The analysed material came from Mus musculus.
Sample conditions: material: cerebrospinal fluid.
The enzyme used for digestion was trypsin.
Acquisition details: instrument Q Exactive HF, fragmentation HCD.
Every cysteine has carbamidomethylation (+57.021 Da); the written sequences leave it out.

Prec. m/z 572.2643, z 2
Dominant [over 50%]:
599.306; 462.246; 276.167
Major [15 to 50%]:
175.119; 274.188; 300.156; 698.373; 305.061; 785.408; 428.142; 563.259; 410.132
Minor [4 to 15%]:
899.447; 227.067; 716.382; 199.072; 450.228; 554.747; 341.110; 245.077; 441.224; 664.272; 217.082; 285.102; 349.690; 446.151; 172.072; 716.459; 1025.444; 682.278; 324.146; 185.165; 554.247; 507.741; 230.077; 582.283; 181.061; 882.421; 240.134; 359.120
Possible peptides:
#1 EDNSVHWTR: confident
Formula: C48H70N16O17
Theoretical neutral mass: 1142.5105 Da
Precursor mass error: +3.1 ppm
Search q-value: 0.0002
Source protein: Alpha-2-macroglobulin-P (A2m, Q6GQT1)
Residues: 1177-1185
Organism: Mus musculus
Residues the ladder does not order: none
Labelled peaks: {"599.306": "y4", "462.246": "y3", "276.167": "y2", "175.119": "y1", "300.156": "y4^2", "698.373": "y5", "785.408": "y6", "428.142": "b4-H2O", "563.259": "precursor-H2O^2", "899.447": "y7", "227.067": "b2-H2O", "450.228": "y7^2", "341.110": "b3-H2O", "245.077": "b2", "441.224": "y7-H2O^2", "664.272": "b6-H2O", "217.082": "a2", "349.690": "y5^2", "446.151": "b4", "682.278": "b6", "324.146": "int HW", "507.741": "y8^2", "230.077": "int DN", "582.283": "y4-NH3", "882.421": "y7-NH3", "359.120": "b3"}